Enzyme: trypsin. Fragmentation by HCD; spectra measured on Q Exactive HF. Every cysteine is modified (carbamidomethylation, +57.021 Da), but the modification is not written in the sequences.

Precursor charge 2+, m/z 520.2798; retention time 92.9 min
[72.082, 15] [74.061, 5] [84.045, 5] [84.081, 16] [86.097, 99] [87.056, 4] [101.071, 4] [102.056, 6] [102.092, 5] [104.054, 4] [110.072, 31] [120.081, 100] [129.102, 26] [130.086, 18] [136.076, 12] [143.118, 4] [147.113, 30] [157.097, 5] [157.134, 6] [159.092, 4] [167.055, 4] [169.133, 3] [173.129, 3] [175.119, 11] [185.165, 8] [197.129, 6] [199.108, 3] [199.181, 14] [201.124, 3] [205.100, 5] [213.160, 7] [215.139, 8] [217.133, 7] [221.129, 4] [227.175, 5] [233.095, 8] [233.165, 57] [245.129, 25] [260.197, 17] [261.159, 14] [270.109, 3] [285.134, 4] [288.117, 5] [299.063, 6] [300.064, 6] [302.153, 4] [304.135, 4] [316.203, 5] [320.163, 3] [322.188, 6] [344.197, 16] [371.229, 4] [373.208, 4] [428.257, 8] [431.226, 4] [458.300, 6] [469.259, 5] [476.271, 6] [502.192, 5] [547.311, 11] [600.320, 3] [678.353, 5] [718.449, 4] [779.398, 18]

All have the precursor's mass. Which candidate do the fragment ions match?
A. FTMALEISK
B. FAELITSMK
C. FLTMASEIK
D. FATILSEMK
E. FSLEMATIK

Choice C, FLTMASEIK. Matched b and y ions per candidate: 2 for A, 1 for B, 7 for C, 2 for D and 2 for E.

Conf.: very strong
Assignments: immonium T at 74.061, immonium E-H2O at 84.045, immonium K-NH3 at 84.081, immonium L/I at 86.097, immonium E at 102.056, immonium M at 104.054, immonium F at 120.081, y1-H2O at 129.102, y1-NH3 at 130.086, y1 at 147.113, LT-H2O internal at 197.129, TM-CO internal at 205.100, LT internal at 215.139, TM internal at 233.095, a2 at 233.165, y2 at 260.197, b2 at 261.159, ASE-H2O internal at 270.109, ASE internal at 288.117, TMA internal at 304.135, b3-H2O at 344.197, y3-H2O at 371.229, y4 at 476.271, y5 at 547.311, y6 at 678.353, y7 at 779.398